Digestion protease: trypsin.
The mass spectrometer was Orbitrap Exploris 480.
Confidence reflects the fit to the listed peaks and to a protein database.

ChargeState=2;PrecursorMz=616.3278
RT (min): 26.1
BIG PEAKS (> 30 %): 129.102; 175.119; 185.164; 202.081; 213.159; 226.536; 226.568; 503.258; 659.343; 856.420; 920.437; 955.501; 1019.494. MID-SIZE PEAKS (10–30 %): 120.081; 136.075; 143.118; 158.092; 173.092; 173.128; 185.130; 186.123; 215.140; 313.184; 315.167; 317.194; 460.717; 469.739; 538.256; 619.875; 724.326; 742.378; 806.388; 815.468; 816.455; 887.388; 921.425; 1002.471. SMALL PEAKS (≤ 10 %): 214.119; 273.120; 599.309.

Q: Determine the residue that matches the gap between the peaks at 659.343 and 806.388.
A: Gap: 147.045 | Match: methionine (M) with oxidation | Residue mass: 147.035

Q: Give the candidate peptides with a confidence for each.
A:
* IVVNM[Oxidation]GVGEAAR | 0.99

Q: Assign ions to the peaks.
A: y1 175.119 | y3 317.194 | y5 503.258 | y7 659.343 | y8 806.388 | y9²⁺ 460.717 | y10 1019.494 | b2 213.159 | y1-NH3 158.092 | y10-CH4SO 955.501 | y10-NH3 1002.471 | a2 185.164 | int. VN-CO 186.123 | int. VN 214.119

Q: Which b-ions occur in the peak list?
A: b2.

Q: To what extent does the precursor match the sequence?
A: Calculated m/z: 616.3268; error: +1.6 ppm.

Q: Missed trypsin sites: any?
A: None.

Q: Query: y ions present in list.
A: y1, y3, y5, y7, y8, y9 and y10.